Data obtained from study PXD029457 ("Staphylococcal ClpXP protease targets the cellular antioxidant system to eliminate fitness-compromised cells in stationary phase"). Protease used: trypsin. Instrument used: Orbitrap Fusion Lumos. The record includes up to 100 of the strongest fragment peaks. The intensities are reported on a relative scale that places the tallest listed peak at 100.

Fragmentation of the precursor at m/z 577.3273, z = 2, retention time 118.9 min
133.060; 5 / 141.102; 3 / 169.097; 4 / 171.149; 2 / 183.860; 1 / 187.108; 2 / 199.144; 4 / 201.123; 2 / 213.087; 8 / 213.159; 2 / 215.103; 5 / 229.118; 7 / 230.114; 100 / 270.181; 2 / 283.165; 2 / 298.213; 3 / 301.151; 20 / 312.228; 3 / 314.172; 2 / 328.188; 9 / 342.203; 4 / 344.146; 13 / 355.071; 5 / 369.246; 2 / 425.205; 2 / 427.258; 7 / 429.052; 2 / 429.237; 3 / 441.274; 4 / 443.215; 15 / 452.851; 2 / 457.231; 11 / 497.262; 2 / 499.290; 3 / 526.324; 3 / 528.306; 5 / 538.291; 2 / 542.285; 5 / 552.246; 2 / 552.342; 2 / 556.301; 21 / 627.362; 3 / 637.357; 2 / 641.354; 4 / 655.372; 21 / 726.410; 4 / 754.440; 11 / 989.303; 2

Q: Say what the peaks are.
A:
230.11 y2
655.37 b6
556.30 b5
301.15 y3
443.22 b4
344.15 internal-DLD
457.23 internal-DLDL
754.44 b7
328.19 b3
213.09 y2-NH3
427.26 internal-DLVV
229.12 internal-DL
215.10 b2
528.31 a5
133.06 y1
199.14 internal-VV
169.10 internal-AP
342.20 internal-LDL
441.27 internal-LDLV
141.10 internal-AP-CO
298.21 internal-VVV
499.29 y5
312.23 internal-LVV
201.12 internal-DL-CO
637.36 b6-H2O
171.15 internal-VV-CO
425.21 b4-H2O
270.18 internal-VVA
213.16 internal-LV
187.11 a2
538.29 b5-H2O

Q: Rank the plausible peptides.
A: {"VDLDLVVVAPN": "99%"}

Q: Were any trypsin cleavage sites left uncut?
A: There are none.